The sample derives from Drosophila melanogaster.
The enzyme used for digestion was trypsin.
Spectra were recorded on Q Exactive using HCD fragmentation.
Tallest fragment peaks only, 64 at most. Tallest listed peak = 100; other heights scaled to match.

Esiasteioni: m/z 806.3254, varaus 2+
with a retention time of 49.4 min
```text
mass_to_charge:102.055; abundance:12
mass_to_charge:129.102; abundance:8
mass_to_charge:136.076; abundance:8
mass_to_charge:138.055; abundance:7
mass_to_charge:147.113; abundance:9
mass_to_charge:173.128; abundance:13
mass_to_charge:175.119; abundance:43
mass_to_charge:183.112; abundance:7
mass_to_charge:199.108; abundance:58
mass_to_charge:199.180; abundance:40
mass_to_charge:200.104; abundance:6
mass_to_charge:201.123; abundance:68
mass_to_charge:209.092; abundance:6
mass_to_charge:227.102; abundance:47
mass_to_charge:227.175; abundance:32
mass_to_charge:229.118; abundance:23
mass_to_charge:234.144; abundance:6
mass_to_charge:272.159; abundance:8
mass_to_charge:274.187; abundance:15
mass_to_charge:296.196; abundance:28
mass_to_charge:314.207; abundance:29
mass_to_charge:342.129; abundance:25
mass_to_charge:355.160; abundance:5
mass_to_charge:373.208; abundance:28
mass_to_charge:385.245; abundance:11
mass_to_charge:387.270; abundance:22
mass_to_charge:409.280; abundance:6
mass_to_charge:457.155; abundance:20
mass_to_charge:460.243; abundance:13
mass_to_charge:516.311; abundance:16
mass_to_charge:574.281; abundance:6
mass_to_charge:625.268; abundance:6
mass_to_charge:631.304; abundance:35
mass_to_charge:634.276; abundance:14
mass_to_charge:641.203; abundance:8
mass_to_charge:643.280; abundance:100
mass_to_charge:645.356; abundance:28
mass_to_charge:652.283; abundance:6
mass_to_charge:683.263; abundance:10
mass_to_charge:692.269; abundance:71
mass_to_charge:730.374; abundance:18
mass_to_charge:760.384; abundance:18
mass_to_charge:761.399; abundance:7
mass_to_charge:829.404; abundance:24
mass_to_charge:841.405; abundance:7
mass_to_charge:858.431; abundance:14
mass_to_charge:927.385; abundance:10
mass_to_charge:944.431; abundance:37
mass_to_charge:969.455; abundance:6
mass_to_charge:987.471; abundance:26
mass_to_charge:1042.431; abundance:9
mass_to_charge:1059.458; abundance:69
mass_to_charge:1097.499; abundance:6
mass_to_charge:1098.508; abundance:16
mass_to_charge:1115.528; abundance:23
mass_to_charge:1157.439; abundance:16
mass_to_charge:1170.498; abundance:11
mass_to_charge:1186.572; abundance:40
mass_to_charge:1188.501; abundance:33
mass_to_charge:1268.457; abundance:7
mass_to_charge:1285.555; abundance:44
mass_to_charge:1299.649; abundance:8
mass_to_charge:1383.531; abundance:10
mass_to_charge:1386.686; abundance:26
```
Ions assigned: y11-H3PO4++ 643.28 | y11++ 692.27 | y9-H3PO4 1059.46 | a2 201.12 | int(EP-CO) 199.11 | int(EP) 227.10 | y11-H3PO4 1285.56 | y1 175.12 | y8-H3PO4 944.43 | y10-H3PO4 1188.50 | y5 645.36 | int(PED) 342.13 | y7-H3PO4 829.40 | b2 229.12 | y3 387.27 | int(PEDD) 457.16 | y6 760.38 | y9 1157.44 | y4 516.31 | y2 274.19 | immonium E 102.06 | y11-H2O++ 683.26 | y11 1383.53 | y7 927.39 | y10-H2O 1268.46 | int(EP-H2O) 209.09
Suggested sequence: VEPEDDS[Phospho]DEELVR, very high, 99%
Modifications: phosphorylation on S7
Formula: C62H99N16O32P
Theoretical neutral mass: 1610.6349 Da
Mass error: +0.8 ppm
Explained intensity: 60%
Bond coverage: 9 of 12
Source protein: LD23562p (EG:8D8.4, Q8MR29)
Residues: 300-312
Taxon: Drosophila melanogaster